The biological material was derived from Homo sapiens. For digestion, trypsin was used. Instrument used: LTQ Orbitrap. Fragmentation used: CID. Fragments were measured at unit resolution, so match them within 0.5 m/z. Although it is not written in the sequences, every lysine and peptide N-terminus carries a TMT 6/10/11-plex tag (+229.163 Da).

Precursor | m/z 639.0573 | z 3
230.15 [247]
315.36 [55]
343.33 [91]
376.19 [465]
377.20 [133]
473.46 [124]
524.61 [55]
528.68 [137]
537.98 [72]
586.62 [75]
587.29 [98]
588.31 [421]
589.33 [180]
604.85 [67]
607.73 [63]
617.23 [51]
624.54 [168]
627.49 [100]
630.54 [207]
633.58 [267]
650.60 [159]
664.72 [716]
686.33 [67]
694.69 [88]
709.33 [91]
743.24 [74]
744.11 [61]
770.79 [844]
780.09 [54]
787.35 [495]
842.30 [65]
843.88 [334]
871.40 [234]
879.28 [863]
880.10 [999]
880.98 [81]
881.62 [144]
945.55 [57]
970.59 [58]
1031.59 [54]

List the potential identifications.
IGQTNVQKPDK (0.99)

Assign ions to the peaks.
y1 (376.19); y3 (588.31); y4 (945.55); y6²⁺ (587.29); y8²⁺ (694.69); y10²⁺ (787.35); b1 (343.33); b5 (743.24); b7 (970.59); b8²⁺ (664.72); b10²⁺ (770.79); y4²⁺ or y2-H2O (473.46); y1+i (377.20); y3+i (589.33)

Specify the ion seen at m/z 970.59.
m/z 970.59 = b7; the first 7 residues (IGQTNVQ), charge 1+.

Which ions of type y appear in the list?
y1, y3, y4, y6, y8 and y10.

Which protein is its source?
Oxysterol-binding protein-related protein 6 (OSBPL6, Q9BZF3), residues 78 to 88.

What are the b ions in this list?
b1, b5, b7, b8 and b10.